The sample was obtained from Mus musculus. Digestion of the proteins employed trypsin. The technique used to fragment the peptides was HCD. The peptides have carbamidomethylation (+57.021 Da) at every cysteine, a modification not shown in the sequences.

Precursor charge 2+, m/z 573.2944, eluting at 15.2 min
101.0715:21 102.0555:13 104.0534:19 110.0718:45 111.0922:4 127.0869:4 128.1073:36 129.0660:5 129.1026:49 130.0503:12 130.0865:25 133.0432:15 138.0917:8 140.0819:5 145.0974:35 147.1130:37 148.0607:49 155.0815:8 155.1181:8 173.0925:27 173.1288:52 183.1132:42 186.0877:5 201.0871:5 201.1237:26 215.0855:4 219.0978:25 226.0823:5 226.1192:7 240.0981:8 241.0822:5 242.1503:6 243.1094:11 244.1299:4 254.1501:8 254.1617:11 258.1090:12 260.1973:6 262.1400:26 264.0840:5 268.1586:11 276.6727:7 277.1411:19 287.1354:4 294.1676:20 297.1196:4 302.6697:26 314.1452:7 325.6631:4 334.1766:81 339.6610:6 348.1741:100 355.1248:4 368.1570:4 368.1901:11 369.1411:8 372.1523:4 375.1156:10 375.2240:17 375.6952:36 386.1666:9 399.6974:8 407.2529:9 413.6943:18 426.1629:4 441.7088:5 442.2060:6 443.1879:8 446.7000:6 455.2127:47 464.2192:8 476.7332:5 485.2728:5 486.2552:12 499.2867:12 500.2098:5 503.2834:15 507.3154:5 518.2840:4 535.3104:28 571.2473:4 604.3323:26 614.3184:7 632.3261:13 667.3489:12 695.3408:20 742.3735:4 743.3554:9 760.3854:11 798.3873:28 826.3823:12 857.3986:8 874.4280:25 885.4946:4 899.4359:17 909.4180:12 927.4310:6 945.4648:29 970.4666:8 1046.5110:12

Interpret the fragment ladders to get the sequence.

A precursor at m/z 573.2944 with charge 2+ means a neutral mass of 1144.574 Da.

Series: y; read from: C-terminus; start: water plus a proton (19.018):
y1 147.1130: +128.0952 = K
y2 262.1400: +115.0270 = D
y3 375.2240: +113.0840 = L/I
y4 503.2834: +128.0594 = Q
y5 632.3261: +129.0427 = E
y6 760.3854: +128.0593 = Q
y7 874.4280: +114.0426 = N
y8 945.4648: +71.0368 = A
y9 1046.5110: +101.0462 = T
Step from the final y ion to the whole peptide (MH+): 99.07 = V

Peptide matched to the spectrum: VTANQEQIDK, computed mass 1144.572 Da. The steps do not tell L from I, so the letters chosen there are not shown by the ladders.

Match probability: 0.99
Peak labels:
a2: 173.1288
y1-H2O: 129.1026
b2-H2O: 183.1132
y1: 147.1130
y8: 945.4648
b2: 201.1237
y2: 262.1400
y1-NH3: 130.0865
y7: 874.4280
imm Q: 101.0715
y3: 375.2240
y4: 503.2834
imm E: 102.0555
y5: 632.3261
y4-NH3: 486.2552
y9: 1046.5110
y6: 760.3854
b4-H2O: 368.1901
internal-QEQ: 386.1666
y6-NH3: 743.3554
internal-ANQE: 443.1879
b3-H2O: 254.1501
y7-NH3: 857.3986
y5-H2O: 614.3184
internal-ANQ: 314.1452
y4-H2O: 485.2728
internal-NQEQ: 500.2098
y2-H2O: 244.1299
internal-NQE: 372.1523
y6-H2O: 742.3735
internal-QEQ-H2O: 368.1570
internal-TAN: 287.1354
Probably co-isolated: HRLQCMTAE [z=2] - y1 148.0607, y2 219.0978, b2 294.1676, b3 407.2529, b4 535.3104, b5 695.3408, b6 826.3823, b7 927.4310